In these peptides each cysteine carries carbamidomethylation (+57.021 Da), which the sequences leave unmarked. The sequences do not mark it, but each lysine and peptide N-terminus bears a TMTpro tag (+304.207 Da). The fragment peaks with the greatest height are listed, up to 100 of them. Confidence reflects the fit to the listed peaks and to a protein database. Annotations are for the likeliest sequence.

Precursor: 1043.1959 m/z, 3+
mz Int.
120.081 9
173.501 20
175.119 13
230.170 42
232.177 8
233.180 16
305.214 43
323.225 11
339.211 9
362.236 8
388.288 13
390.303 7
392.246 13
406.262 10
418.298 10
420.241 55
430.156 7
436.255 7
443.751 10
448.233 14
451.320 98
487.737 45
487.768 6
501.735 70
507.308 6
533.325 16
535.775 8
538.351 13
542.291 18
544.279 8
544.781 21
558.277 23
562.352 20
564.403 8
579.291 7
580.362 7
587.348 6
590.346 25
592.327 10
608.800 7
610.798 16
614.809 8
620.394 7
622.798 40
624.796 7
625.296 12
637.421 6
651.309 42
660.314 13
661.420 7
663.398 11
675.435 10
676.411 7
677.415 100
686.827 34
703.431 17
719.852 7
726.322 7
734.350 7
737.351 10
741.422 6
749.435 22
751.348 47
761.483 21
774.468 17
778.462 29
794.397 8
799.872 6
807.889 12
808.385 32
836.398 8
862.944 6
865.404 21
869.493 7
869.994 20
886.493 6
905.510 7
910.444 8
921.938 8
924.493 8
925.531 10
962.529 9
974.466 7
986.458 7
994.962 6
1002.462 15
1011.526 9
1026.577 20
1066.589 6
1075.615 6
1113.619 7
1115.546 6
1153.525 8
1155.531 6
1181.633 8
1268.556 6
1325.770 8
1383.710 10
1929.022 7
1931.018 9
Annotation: 451.320 -> y1+ | 580.362 -> y2+ | 677.415 -> y3+ | 339.211 -> y3++ | 778.462 -> y4+ | 925.531 -> y5+ | 1026.577 -> y6+ | 420.241 -> b1+ | 533.325 -> b2+ | 808.385 -> b4+ | 865.404 -> b5+ | 1002.462 -> b6+ | 501.735 -> b6++ | 1115.546 -> b7+ | 558.277 -> b7++ | 622.798 -> b8++ | 651.309 -> b9++ | 686.827 -> b10++ | 751.348 -> b11++ | 807.889 -> b12++ | 836.398 -> b13++ | 994.962 -> b16++ | 562.352 -> y2-H2O+ | 392.246 -> a1+ | 974.466 -> a6+ | 120.081 -> immonium F | 305.214 -> intact tag
Leading candidate: DLCDGHLEGAEIGSTEITFTPEK, probability 0.99
Molecular formula: C123[13C]14H217N29[15N]4O47S | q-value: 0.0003 | Source protein: RNA 3'-terminal phosphate cyclase (Rtca, A0A8I6AF49) | Organism: Rattus norvegicus | Neutral mass: 3126.566 Da | Residues whose order the peaks leave open: C3-D4, S14-E16

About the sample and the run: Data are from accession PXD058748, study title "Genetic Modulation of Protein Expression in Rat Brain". The sample under study is from Rattus norvegicus. Sample conditions: material: whole brain. Digestion protease: trypsin. MS instrument: Orbitrap Fusion | fragmentation: HCD.